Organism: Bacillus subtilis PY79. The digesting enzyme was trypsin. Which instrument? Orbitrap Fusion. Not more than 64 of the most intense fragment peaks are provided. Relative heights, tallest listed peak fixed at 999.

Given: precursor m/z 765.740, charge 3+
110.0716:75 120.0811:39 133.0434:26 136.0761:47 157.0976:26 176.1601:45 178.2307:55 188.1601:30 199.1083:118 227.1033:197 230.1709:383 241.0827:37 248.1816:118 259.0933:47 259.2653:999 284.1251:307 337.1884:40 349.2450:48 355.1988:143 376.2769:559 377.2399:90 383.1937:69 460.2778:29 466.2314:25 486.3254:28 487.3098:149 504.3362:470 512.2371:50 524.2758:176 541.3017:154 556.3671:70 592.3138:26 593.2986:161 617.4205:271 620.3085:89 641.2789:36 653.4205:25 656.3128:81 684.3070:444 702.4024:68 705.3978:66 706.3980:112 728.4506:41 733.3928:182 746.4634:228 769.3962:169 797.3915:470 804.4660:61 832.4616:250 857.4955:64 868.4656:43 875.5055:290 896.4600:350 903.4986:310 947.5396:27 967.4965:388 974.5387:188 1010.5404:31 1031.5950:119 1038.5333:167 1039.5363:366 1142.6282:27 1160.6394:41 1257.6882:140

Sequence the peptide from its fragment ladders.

At charge 3+, a precursor m/z of 765.740 gives a neutral mass of 2294.198 Da.

y series, C-terminal residue first, counted from water plus a proton (19.018):
y1 376.2769: +357.2591 = K(+229.16)
y2 504.3362: +128.0593 = Q
y3 617.4205: +113.0843 = L/I
y4 746.4634: +129.0429 = E
y5 875.5055: +129.0421 = E
y 1031.5950: +156.0895 = a gap that could be R, or G + V
y 1160.6394: +129.0444 = E
y 1257.6882: +97.0488 = P
Intact peptide (MH+) less the final y ion: 1037.52 = residues left unassigned

b ladder (N-terminus first), start = proton (1.007):
b1 377.2399: +376.2326 = F with the terminal +229.16
b2 524.2758: +147.0359 = M(+15.99)
b3 684.3070: +160.0312 = C(+57.02)
b4 797.3915: +113.0845 = L/I
b5 896.4600: +99.0685 = V
b6 967.4965: +71.0365 = A
b7 1038.5333: +71.0368 = A

That gives (tmt)-FM(ox)C(cam)LVAAPE[156.0895 Da]EELQK(tmt); these steps do not settle the rest. Read L as L or I.

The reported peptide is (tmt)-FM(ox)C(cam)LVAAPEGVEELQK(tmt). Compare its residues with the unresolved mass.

GV accounts for the 156.0895 gap (calc. 156.090).
Peptide mass: 2294.206 Da (calculated).

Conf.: confident, 99%
Peaks accounted for: 120.0811 = F immonium | 133.0434 = C(cam) immonium | 157.0976 = internal-GV | 199.1083 = internal-PE-CO | 227.1033 = internal-PE | 230.1709 = cleaved tag | 241.0827 = internal-EE-H2O | 259.0933 = internal-EE | 284.1251 = internal-PEG | 349.2450 = a1 | 376.2769 = y1 | 377.2399 = b1 | 383.1937 = internal-PEGV | 460.2778 = b2-CH4SO | 486.3254 = y2-H2O | 487.3098 = y2-NH3 | 504.3362 = y2 | 512.2371 = internal-PEGVE | 524.2758 = b2 | 617.4205 = y3 | 620.3085 = b3-CH4SO | 641.2789 = internal-PEGVEE | 656.3128 = a3 | 684.3070 = b3 | 728.4506 = y4-H2O | 733.3928 = b4-CH4SO | 746.4634 = y4 | 769.3962 = a4 | 797.3915 = b4 | 832.4616 = b5-CH4SO | 857.4955 = y5-H2O | 868.4656 = a5 | 875.5055 = y5 | 896.4600 = b5 | 903.4986 = b6-CH4SO | 967.4965 = b6 | 974.5387 = b7-CH4SO | 1010.5404 = a7 | 1031.5950 = y7 | 1038.5333 = b7 | 1142.6282 = y8-H2O | 1160.6394 = y8 | 1257.6882 = y9